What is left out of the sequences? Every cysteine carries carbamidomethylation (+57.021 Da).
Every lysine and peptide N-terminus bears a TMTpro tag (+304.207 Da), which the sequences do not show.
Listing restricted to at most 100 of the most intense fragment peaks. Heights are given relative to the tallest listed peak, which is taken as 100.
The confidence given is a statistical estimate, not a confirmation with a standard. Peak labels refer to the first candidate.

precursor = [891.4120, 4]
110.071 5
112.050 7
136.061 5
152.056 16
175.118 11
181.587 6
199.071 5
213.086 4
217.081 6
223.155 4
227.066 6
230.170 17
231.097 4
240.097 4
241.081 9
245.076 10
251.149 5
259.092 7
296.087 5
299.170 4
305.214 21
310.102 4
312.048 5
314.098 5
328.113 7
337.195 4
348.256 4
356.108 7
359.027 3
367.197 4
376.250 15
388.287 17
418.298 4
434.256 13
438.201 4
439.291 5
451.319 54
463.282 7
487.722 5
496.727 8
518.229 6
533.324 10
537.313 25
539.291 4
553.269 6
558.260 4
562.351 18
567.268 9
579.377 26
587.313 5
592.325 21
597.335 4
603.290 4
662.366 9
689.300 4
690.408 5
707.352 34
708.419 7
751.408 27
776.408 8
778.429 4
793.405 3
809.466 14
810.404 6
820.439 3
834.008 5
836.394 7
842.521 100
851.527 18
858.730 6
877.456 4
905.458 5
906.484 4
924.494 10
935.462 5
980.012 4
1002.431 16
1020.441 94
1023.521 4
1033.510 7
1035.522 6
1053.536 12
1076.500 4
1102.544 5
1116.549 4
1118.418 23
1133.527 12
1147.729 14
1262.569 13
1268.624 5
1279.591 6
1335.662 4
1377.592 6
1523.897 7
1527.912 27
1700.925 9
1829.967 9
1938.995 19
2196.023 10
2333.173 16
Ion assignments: 451.319 y(1), 579.377 y(2), 708.419 y(3), 809.466 y(4), 924.494 y(5), 1053.536 y(6), 1268.624 y(8), 1700.925 y(9), 1829.967 y(10), 980.012 y(11)^2+, 376.250 b(1), 463.282 b(2), 592.325 b(3), 707.352 b(4), 836.394 b(5), 1118.418 b(7), 1377.592 b(18)^2+, 562.351 y(2)-17, 690.408 y(3)-18, 906.484 y(5)-18, 1035.522 y(6)-18, 1020.441 b(7)-98, 1133.527 b(8)-98, 1262.569 b(9)-98, 348.256 a(1), 778.429 int EEKS, 820.439 int EEEK, 305.214 tag ion
Likeliest peptide: ASEDES[Phospho]DLEDEEEKSQEDTEQK (almost certain, 99%)
Mods: phosphorylation on S6
Chemical formula: C124[13C]21H232N29[15N]6O65P
Error: +0.0 ppm
Bonds covered: 16 of 21
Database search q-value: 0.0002
Observed mass: 3561.619 Da
Order not fixed by the main ion series: S6-D7, L8-E11, S15-Q16

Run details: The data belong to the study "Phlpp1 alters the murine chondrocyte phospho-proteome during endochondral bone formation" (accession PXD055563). Species: Mus musculus. Experimental condition: material: chondrocytes; extract: phosphopeptide enriched (Fe-NTA); fraction: 01. Proteolytic enzyme: trypsin. Instrument: Orbitrap Fusion Lumos.